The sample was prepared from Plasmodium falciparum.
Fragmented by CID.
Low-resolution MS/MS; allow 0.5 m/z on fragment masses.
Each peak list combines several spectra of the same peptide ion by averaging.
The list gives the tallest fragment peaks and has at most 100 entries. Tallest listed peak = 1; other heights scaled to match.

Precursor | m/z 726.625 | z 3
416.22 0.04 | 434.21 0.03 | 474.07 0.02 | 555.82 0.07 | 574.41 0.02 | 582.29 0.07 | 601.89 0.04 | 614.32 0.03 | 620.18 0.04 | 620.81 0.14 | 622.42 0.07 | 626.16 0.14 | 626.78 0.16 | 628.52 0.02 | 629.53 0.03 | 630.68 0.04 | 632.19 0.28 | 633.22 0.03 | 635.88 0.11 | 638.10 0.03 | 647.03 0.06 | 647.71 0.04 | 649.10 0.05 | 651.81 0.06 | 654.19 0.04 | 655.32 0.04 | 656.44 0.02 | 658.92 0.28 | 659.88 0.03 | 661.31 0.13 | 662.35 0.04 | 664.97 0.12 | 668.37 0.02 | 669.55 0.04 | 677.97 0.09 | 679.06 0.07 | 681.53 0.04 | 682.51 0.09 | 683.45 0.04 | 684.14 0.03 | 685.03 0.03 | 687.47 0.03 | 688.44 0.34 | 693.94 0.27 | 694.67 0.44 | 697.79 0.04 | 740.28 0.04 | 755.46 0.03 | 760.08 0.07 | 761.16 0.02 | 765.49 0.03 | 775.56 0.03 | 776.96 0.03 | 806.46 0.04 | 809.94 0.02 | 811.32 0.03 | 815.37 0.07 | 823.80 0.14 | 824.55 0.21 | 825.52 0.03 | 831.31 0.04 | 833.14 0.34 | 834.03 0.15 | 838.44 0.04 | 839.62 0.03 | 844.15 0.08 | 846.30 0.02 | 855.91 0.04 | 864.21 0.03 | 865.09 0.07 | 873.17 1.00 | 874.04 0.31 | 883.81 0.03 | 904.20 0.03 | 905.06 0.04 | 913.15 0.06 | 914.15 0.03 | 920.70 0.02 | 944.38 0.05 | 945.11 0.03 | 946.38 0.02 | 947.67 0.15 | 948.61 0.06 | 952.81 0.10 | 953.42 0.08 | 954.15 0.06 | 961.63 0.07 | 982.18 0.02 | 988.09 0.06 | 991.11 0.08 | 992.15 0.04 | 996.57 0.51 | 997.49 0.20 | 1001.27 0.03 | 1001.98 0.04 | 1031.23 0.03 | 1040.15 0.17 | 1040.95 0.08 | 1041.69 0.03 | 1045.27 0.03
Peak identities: 824.55 (y12²⁺), 873.17 (y13²⁺), 635.88 (y14³⁺), 996.57 (y15²⁺), 664.97 (y15³⁺), 1040.15 (y16²⁺), 693.94 (y16³⁺), 434.21 (b4), 632.19 (a6), 952.81 (y14²⁺ or b15²⁺)
Hits:
  VSSC[Carbamidomethyl]PEYQNSNEQY[Phospho]HQK [55%]
  VSSC[Carbamidomethyl]PEYQNS[Phospho]NEQYHQK [30%]
  VSSC[Carbamidomethyl]PEY[Phospho]QNSNEQYHQK [15%]